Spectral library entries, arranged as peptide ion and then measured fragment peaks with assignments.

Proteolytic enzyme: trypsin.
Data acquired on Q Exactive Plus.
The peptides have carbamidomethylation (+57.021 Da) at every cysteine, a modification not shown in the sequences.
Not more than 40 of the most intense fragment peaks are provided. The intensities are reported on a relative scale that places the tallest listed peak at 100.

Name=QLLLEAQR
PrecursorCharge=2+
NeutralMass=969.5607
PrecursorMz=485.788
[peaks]
110.071 = 5;
129.066 = 6;
157.097 = 5;
175.119 = 31 y1;
196.144 = 59;
197.128 = 41;
197.145 = 7;
199.093 = 29;
199.180 = 20 LL-CO internal;
200.099 = 5;
214.155 = 48 a2;
224.140 = 41 b2-H2O;
225.123 = 6 b2-NH3;
227.175 = 7 LL internal;
242.150 = 8 b2;
337.222 = 6 b3-H2O;
338.205 = 9 b3-NH3;
355.234 = 5 b3;
374.214 = 43 y3;
476.783 = 37 prec-H2O++;
492.768 = 5;
503.257 = 57 y4;
531.289 = 25;
616.342 = 60 y5;
630.358 = 25;
729.425 = 100 y6;
743.438 = 5;
842.507 = 5 y7;
954.428 = 6
//
Est. probability: 99%

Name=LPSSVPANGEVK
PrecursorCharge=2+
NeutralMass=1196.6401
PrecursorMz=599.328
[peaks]
129.102 = 5 y1-H2O;
130.086 = 2 y1-NH3;
147.112 = 5 y1;
157.097 = 7 PS-CO internal;
183.149 = 17 a2;
185.092 = 10 PS internal;
211.143 = 12 b2;
229.117 = 2 EV internal;
236.104 = 4;
246.181 = 8 y2;
254.113 = 12 PSS-H2O internal;
256.129 = 5;
272.124 = 8 PSS internal;
283.140 = 2 PAN internal;
298.176 = 5 b3;
325.188 = 7;
343.197 = 9;
349.186 = 2;
353.183 = 15;
357.693 = 6 y7++;
367.197 = 9 b4-H2O;
371.192 = 12 PSSV internal;
385.210 = 6 b4;
432.247 = 2 y4;
438.273 = 5;
456.282 = 9 a5;
466.268 = 7 b5-H2O;
469.204 = 12 PANGE internal;
484.277 = 3 b5;
542.784 = 14 y11++;
546.292 = 5 y5;
568.274 = 7 PANGEV internal;
617.329 = 2 y6;
696.374 = 2 y7-H2O;
697.358 = 3 y7-NH3;
714.378 = 100 y7;
813.446 = 10 y8;
900.475 = 16 y9;
987.511 = 29 y10;
1084.571 = 5 y11
//
Est. probability: 99%

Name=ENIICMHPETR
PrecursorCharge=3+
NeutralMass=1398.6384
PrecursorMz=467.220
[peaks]
110.071 = 33 imm. H;
129.101 = 5;
131.118 = 9;
147.111 = 6;
157.097 = 7;
175.118 = 7 y1;
178.015 = 7;
181.060 = 8;
194.030 = 7;
199.071 = 5;
199.180 = 7;
200.139 = 6;
209.055 = 10;
216.079 = 19;
226.082 = 23 b2-H2O;
241.112 = 7 MH-CO internal;
244.092 = 21 b2;
269.107 = 9 MH internal;
274.121 = 11 IC internal;
276.165 = 31 y2;
294.145 = 36;
311.170 = 9;
320.163 = 25 y5++;
339.165 = 10 b3-H2O;
385.684 = 7 y6++;
407.228 = 27;
429.136 = 22 CMH internal;
502.263 = 100 y4;
514.227 = 6;
522.240 = 18 y8++;
639.322 = 46 y5;
701.416 = 20;
768.405 = 11;
770.363 = 24 y6;
930.388 = 19 y7
//
Est. probability: 99%